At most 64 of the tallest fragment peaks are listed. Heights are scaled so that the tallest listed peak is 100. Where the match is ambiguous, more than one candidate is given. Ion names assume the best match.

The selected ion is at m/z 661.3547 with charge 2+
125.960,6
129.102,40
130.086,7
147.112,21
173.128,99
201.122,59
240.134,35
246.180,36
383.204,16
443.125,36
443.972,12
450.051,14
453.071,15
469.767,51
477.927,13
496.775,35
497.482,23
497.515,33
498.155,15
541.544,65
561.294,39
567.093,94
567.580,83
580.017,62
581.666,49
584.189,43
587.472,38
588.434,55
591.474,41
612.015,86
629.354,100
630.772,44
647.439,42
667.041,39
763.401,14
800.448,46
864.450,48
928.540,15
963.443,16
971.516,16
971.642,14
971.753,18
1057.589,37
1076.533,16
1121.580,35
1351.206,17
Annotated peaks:
  147.11 y(1)
  246.18 y(2)
  763.40 y(6)
  864.45 y(7)
  496.78 y(8)++
  1121.58 y(9)
  561.29 y(9)++
  201.12 b(2)
  963.44 b(8)
  1076.53 b(9)
  129.10 y(1)-H2O
  130.09 y(1)-NH3
  800.45 y(7)-CH4SO
  928.54 y(8)-CH4SO
  1057.59 y(9)-CH4SO
  173.13 a(2)
  629.35 p-CH4SO++
Peptide call: SIEKTM[Oxidation]QEIVK (prob. 0.99)
Formula: C56H100N14O20S
Monoisotopic mass: 1320.6959 Da
Precursor mass error: -0.8 ppm
Explained intensity: 38%
Bond coverage: 7 of 10
Source protein: Beta adaptin (SS50377_16525, V6LGQ5)
Neutral mass: 1320.695 Da
Residues the ladder does not order: S1-I2, M6-E8

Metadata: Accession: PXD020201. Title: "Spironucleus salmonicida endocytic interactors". Sample from Spironucleus salmonicida. Sample details: extract: native anti-HA co-immunoprecipitation eluate. The protease used was trypsin. Mass spectrometer: Orbitrap Fusion Lumos.